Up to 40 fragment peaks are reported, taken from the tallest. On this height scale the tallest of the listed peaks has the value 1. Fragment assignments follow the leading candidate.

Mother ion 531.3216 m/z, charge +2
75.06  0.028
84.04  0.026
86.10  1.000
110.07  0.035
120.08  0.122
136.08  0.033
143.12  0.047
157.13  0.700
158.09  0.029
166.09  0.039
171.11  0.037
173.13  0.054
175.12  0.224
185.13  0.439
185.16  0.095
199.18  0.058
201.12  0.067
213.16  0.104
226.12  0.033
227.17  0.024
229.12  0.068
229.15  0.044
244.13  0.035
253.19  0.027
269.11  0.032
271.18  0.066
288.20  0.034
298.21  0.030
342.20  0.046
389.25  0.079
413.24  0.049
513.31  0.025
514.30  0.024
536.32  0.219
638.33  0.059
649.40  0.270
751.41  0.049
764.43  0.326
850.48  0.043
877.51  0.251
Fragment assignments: 175.12 y1 +R, 288.20 y2 +I, 389.25 y3 +T, 536.32 y4 +F, 649.40 y5 +I, 764.43 y6 +D, 877.51 y7 +L, 185.13 b2 +AL, 298.21 b3 +L, 413.24 b4 +D, 158.09 y1-NH3, 271.18 y2-NH3, 157.13 a2, 199.18 internal LL-CO, 201.12 internal LD-CO, 227.17 internal LL, 229.12 internal LD, 342.20 internal LLD, 86.10 immonium L/I, 120.08 immonium F
ID: ALLDIFTIR, very high
Modifications: none
Elemental formula: C50H84N12O13
Intensity explained: 83%
Backbone bonds with an ion: 7 of 8
Organism: Homo sapiens
Neutral mass: 1060.629 Da
Peptide ends: one end was not made by the enzyme
Order not fixed by the main ion series: A1-L2

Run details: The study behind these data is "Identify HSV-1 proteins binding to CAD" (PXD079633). Sample organism: Homo sapiens. The study asks which herpes simplex virus 1 proteins bind the host enzyme CAD, which HSV-1 activates to drive pyrimidine synthesis and RelA deamidation. HEK293T cells expressing Flag-tagged CAD were infected with HSV-1, and CAD complexes were pulled down with anti-Flag beads (IgG beads as control) for LC-MS/MS identification of interacting proteins. Experimental condition: strain: HEK293T; material: cell lysate; genotype: overexpression of Flag-tagged CAD; treatment: HSV-1 infection. Cleavage enzyme: trypsin. MS instrument: Q Exactive | fragmentation: HCD.